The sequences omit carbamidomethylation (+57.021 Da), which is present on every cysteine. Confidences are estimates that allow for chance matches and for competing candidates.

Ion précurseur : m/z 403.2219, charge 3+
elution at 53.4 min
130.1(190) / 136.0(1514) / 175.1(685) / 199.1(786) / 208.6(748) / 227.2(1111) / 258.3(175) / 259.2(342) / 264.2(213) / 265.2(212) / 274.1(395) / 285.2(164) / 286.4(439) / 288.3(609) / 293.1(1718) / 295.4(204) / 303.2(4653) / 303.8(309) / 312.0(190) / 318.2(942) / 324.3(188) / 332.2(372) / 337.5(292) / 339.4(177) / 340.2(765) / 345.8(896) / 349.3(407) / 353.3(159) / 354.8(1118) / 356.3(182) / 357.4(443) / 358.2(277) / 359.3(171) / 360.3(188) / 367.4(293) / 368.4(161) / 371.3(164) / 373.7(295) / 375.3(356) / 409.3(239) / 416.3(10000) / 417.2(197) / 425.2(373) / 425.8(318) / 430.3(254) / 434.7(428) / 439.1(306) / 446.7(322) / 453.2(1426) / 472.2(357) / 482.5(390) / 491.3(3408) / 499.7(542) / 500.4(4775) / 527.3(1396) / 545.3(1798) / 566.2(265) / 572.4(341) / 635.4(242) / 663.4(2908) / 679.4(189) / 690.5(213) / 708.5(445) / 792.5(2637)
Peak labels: y1 175.1; y2 303.2; y3 416.3; y4 545.3; y5 708.5; y5^2 354.8; y6^2 434.7; y7^2 491.3; b2 227.2; b3 340.2; b4 500.4; b5 663.4; b5^2 332.2; b6 792.5; b7^2 453.2; y4-H2O 527.3; y5-H2O^2 345.8; Y immonium 136.0; y3 M+1 417.2
Rank 1: LILCYEIQR
Est. probability: 0.99
Chemical formula: C54H90N14O15S | Precursor error: +0.7 ppm | Matched intensity: 72% | Source protein: Serine/threonine-protein kinase MRCK beta (Cdc42bpb, Q7TT50) | Organism: Mus musculus

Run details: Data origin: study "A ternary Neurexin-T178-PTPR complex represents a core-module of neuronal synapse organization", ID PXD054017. Species in the dataset: Mus musculus and Rattus norvegicus. Experimental condition: material: brain membrane fraction; treatment: affinity purification with anti-XKR6; method: Orbitrap Elite, CID top10. Protein cleavage by trypsin. Precursors were fragmented using CID. Fragment masses are of low resolution, good to about 0.5 m/z.